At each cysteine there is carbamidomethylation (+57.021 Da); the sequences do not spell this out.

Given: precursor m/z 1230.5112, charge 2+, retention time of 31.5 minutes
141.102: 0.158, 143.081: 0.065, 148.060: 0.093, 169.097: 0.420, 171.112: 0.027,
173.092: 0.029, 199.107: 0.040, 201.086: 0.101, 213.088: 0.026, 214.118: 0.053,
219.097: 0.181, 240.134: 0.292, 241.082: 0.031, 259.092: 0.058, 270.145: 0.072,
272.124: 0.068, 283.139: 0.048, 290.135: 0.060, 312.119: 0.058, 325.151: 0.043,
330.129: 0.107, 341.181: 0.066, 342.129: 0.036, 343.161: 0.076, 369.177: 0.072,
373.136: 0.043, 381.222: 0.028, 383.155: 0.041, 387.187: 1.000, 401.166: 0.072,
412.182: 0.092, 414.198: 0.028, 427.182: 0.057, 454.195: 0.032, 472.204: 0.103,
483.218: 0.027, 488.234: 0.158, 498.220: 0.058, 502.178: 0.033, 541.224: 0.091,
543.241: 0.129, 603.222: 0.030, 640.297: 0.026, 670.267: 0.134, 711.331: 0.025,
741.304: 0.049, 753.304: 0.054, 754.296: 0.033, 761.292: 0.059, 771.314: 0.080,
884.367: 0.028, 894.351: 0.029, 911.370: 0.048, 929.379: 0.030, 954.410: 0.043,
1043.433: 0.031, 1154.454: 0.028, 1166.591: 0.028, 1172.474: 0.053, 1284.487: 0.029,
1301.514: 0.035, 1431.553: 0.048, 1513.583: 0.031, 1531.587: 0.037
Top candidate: AAAEEAPANEEETSANEEETPAAE
Assignment confidence: confident, 99%
Modified residues: none | Matched intensity: 80% | Cleavages seen: 13 of 23 | Species: Prevotella intermedia
Ions assigned:
int. AP-28: 141.102
b2: 143.081
y1: 148.060
int. AP: 169.097
int. TP-28: 171.112
int. TP: 199.107
y2-18: 201.086
b3: 214.118
y2: 219.097
int. APA: 240.134
int. EE-18: 241.082
int. EE: 259.092
int. TPA: 270.145
y3-18: 272.124
int. PAN: 283.139
y3: 290.135
int. AEE-18: 312.119
b4-18: 325.151
int. AEE: 330.129
int. TPAA: 341.181
b4: 343.161
y4-18: 369.177
int. NEE: 373.136
y4: 387.187
int. AAEE: 401.166
int. PANE: 412.182
int. EEAP: 427.182
b5-18: 454.195
b5: 472.204
y5: 488.234
int. NEEE: 502.178
int. PANEE: 541.224
b6: 543.241
b7: 640.297
int. PANEEE: 670.267
b8: 711.331
b10: 954.410

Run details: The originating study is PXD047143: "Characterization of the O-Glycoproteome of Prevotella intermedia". Organism: Prevotella intermedia ATCC 25611 = DSM 20706. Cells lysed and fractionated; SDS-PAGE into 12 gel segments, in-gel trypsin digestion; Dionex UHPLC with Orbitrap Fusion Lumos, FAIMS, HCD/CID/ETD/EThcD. Recorded for this sample: strain: ATCC 25611. The digest was prepared with trypsin. Instrument used: Orbitrap Fusion Lumos.